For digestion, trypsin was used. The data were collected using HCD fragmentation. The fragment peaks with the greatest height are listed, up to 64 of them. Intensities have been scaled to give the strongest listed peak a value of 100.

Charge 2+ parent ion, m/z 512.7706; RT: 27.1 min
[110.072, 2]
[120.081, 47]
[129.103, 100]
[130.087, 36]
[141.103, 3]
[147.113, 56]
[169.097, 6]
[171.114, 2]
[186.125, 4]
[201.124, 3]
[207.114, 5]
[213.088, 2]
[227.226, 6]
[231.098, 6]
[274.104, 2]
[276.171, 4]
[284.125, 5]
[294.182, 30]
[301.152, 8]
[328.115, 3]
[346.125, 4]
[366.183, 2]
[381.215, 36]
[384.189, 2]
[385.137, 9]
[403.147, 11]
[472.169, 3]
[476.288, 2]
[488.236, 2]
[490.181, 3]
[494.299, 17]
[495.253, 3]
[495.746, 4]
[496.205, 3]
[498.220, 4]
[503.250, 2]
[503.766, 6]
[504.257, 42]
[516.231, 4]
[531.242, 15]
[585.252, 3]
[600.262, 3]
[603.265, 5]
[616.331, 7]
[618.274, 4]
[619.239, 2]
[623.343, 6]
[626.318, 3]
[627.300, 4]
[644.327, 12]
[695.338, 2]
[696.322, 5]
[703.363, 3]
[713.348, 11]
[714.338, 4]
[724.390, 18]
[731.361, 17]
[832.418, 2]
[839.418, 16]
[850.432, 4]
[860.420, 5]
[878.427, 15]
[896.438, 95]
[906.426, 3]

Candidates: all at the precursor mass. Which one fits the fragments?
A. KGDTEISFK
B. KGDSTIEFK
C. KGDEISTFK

Answer A: KGDTEISFK. Ion matches (b and y): 15 for A, 10 for B and 10 for C.

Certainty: 0.99
Explained peaks: F immonium (120.081) | y1-H2O (129.103) | y1-NH3 (130.087) | y1 (147.113) | b2-NH3 (169.097) | b2 (186.125) | int IS (201.124) | int TE-H2O (213.088) | int TE (231.098) | int GDT (274.104) | y2-H2O (276.171) | b3-NH3 (284.125) | y2 (294.182) | b3 (301.152) | int DTE-H2O (328.115) | int DTE (346.125) | b7²⁺ (366.183) | y3 (381.215) | b4-H2O (384.189) | int GDTE (403.147) | y4-H2O (476.288) | y4 (494.299) | a5 (503.250) | parent-H2O²⁺ (503.766) | parent-NH3²⁺ (504.257) | b5 (531.242) | a6 (616.331) | y5 (623.343) | b6-H2O (626.318) | b6-NH3 (627.300) | b6 (644.327) | a7 (703.363) | b7-H2O (713.348) | b7-NH3 (714.338) | y6 (724.390) | b7 (731.361) | y7 (839.418) | a8 (850.432) | b8-H2O (860.420) | b8 (878.427) | y8 (896.438)